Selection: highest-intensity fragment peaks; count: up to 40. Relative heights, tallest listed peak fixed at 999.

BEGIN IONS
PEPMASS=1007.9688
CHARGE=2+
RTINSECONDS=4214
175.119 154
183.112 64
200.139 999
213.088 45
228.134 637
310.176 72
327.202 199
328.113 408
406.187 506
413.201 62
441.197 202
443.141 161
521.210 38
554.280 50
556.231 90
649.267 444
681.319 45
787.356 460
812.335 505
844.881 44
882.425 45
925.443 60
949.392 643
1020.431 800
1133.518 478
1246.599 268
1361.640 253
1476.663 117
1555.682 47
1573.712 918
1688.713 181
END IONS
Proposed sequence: NLVDPDDIIAHYGADC(cam)AR
Conf.: 0.99
PTMs: carbamidomethylation on C16
Elemental formula: C85H131N25O30S
Error: +0.8 ppm
Bond coverage: 14 of 17
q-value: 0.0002
Residues whose order the peaks leave open: N1-L2, G13-A14, C16-A17
Assignments: y1 +R at 175.119; y3 +C(cam)A at 406.187; y4 +D at 521.210; y6 +GA at 649.267; y7 +Y at 812.335; y8 +H at 949.392; y9 +A at 1020.431; y10 +I at 1133.518; y11 +I at 1246.599; y12 +D at 1361.640; y12^2 at 681.319; y13 +D at 1476.663; y14 +P at 1573.712; y14^2 at 787.356; y15 +D at 1688.713; y15^2 at 844.881; b2 +NL at 228.134; b3 +V at 327.202; b8 at 882.425; y14-18 at 1555.682; b3-17 at 310.176; a2 at 200.139; internal-DP at 213.088; internal-DPD at 328.113; internal-PDDI at 441.197; internal-DPDD at 443.141; internal-PDDII at 554.280

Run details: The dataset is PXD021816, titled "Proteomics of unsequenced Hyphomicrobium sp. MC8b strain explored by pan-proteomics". Sample from Hyphomicrobium sp. MC8b. Recorded for this sample: strain: MC8b; material: cells; medium: mineral minimal medium; time: exponential phase; genome: PRJEB40967. The proteins were cleaved with trypsin. The mass spectrometer used for acquisition was Q Exactive HF.